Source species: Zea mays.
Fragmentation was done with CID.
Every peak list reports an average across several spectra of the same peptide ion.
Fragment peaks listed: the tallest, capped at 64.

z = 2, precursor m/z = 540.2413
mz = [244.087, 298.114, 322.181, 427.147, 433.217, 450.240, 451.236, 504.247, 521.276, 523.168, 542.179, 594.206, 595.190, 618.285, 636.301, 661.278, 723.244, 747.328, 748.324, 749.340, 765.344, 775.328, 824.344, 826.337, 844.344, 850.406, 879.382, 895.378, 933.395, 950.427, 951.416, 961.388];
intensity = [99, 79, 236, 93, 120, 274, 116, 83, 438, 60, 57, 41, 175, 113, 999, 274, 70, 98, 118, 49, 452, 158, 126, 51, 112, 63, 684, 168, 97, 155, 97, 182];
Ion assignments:
244.087,int NE
322.181,y(2)
433.217,y(3)-NH3
450.240,y(3)
451.236,y(3) isotope
504.247,y(4)-NH3
521.276,y(4)
618.285,y(5)-H2O
636.301,y(5)
747.328,y(6)-H2O
765.344,y(6)
879.382,y(7)
933.395,y(8)-NH3
950.427,y(8)
951.416,y(8) isotope
Proposed peptide: EANEDAQFR
Posterior probability: 99%
Not ruled out: none found
Order not shown by the fragments: F8-R9